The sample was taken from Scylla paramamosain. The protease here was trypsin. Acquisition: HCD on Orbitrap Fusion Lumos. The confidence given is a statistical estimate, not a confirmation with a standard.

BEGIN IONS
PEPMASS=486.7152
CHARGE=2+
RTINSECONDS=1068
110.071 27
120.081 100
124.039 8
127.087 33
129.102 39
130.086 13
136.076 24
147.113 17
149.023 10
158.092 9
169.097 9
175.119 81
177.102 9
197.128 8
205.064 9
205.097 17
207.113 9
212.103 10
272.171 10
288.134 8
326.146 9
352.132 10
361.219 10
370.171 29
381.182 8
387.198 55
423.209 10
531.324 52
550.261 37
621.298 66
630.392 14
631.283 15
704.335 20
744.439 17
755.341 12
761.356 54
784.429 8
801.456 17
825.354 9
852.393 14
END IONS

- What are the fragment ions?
  175.119 = y1, 387.198 = y3, 550.261 = y4, 621.298 = y5, 825.354 = y7, 205.097 = b2, 352.132 = b3, 158.092 = y1-17, 370.171 = y3-17, 704.335 = y6-64, 761.356 = y7-64, 288.134 = b3-64, 177.102 = a2, 205.064 = int. GM(ox), 120.081 = imm. F, 136.076 = imm. Y

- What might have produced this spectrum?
  FGM(ox)AYPDR
Probability correct: 99%